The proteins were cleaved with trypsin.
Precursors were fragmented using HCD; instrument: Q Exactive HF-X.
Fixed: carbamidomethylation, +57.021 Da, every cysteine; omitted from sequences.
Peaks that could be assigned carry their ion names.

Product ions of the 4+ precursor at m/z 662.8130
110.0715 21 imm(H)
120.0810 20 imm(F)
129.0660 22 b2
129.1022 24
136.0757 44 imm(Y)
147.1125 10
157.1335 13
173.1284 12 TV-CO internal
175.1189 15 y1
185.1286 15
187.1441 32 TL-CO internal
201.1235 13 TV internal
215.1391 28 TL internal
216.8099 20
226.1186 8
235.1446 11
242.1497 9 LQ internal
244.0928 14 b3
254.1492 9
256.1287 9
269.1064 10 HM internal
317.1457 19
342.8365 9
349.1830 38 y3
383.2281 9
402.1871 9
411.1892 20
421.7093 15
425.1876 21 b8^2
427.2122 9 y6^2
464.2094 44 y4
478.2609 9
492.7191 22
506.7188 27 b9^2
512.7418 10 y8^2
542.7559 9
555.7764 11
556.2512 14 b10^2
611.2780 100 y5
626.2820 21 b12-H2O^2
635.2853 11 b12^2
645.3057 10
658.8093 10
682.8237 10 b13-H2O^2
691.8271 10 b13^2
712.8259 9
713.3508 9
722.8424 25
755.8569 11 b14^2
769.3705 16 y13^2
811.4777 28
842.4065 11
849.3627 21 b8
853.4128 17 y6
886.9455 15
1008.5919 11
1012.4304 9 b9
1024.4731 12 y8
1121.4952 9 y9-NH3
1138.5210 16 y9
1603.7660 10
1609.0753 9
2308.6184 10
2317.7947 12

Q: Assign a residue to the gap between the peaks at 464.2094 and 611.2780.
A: They sit 147.0686 apart, and that matches phenylalanine (F) (residue mass 147.0684).

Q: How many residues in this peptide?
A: 23 amino acid residues.

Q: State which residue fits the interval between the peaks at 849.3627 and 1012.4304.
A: Here the gap is 163.0677, a match for tyrosine (Y) with its residue mass of 163.0633.

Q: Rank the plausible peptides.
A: AGDTVHMHYVGTLQNGNK[GG]FDSSR
Est. probability: 0.99

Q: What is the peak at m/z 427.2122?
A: m/z: 427.2122 | Ion: y6^2 | Description: the last 6 residues (KFDSSR), charge 2+

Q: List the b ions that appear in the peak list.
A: b2, b3, b8, b9, b10, b12, b13 and b14.